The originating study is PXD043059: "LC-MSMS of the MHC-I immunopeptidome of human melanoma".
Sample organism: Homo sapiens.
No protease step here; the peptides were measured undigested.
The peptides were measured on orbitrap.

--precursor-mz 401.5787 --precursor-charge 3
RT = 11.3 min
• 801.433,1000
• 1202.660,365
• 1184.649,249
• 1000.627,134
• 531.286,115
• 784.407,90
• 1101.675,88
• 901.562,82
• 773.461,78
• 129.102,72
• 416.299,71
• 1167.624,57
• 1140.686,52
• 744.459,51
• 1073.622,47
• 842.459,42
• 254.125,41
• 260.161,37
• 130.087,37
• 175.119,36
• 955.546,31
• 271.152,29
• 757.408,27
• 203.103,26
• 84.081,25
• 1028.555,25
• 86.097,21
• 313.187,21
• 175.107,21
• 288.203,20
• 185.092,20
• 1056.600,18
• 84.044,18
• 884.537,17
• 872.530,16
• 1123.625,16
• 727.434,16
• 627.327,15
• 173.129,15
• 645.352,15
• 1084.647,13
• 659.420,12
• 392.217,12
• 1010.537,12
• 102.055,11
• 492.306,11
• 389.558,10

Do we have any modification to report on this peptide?
Negative.

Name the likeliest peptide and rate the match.
- TTVKNKDIRK, probability 99%

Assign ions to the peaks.
84.081 -> imm K-NH3; 86.097 -> imm L/I; 129.102 -> y1-H2O+; 130.087 -> y1-NH3+; 175.107 -> a2+; 185.092 -> b2-H2O+; 203.103 -> b2+; 416.299 -> y3+; 492.306 -> y8-NH3++; 659.420 -> y5+; 773.461 -> y6+; 884.537 -> y7-NH3+; 901.562 -> y7+; 1000.627 -> y8+; 1084.647 -> y9-NH3+; 1101.675 -> y9+

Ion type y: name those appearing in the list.
y3, y5, y6, y7, y8 and y9.

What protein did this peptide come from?
Large ribosomal subunit protein uL6 (RPL9, P32969), residues 165 to 174.

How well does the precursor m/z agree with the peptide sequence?
Calc. m/z 401.5787, error 0.0 ppm.

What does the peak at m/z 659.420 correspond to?
m/z 659.420 is assigned as y5+, that is, the last 5 residues (KDIRK), charge 1+.